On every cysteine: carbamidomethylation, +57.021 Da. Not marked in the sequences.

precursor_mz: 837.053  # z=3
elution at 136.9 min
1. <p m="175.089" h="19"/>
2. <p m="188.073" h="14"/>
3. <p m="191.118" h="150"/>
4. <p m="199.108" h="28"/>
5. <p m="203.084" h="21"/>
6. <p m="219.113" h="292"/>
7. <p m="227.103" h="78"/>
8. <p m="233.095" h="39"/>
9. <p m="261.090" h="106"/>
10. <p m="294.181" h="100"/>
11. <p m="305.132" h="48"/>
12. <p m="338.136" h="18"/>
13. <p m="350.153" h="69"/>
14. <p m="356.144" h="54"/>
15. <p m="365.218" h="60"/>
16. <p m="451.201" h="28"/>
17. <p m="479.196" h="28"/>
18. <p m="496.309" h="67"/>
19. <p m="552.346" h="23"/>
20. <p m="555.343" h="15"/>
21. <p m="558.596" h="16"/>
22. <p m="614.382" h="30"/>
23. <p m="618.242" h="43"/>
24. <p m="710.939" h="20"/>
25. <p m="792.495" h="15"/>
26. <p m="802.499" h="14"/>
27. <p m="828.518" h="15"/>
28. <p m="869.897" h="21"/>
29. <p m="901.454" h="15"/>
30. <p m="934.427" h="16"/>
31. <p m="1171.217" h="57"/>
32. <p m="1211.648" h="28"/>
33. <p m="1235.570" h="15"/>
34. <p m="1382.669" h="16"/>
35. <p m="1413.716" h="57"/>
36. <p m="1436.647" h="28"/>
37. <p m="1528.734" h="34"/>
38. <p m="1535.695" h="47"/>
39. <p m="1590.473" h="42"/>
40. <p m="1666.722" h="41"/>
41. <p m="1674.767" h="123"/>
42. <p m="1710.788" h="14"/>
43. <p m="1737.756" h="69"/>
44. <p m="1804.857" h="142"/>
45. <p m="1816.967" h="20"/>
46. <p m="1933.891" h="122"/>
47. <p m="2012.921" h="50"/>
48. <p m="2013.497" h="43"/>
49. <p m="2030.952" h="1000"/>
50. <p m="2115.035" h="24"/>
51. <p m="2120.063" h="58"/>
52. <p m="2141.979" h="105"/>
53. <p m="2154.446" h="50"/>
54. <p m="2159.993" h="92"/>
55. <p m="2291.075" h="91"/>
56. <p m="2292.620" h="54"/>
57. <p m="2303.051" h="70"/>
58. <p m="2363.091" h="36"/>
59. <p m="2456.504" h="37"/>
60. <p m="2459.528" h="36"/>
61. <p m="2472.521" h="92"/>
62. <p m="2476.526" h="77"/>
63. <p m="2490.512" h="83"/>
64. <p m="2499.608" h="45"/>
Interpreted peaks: 175.09: internal AM-CO, 191.12: a2, 199.11: internal EP-CO, 203.08: internal AM, 219.11: b2, 227.10: internal EP, 233.10: internal ME-CO, 261.09: internal ME, 294.18: y2, 338.14: internal EPE-H2O, 350.15: b3, 356.14: internal EPE, 365.22: y3, 451.20: a4, 479.20: b4, 618.24: internal PEEFD, 1413.72: y12, 1528.73: y13, 1804.86: y15, 1933.89: y16, 2030.95: y17, 2141.98: y18-H2O, 2159.99: y18
Candidates:
- FAMEPEEFDSDALREFVMAFK: 99%
Formula: C114H165N25O35S2
Share of listed intensity explained: 62%
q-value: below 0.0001
Protein: Protein disulfide-isomerase A4 (Pdia4, A6K0C9)
Location: 484-504
Protein's organism: Rattus norvegicus

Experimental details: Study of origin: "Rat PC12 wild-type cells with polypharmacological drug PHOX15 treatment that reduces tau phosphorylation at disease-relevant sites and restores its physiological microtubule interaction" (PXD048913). Sample species: Rattus norvegicus. The digest was prepared with trypsin. The mass spectrometer used for acquisition was Q Exactive.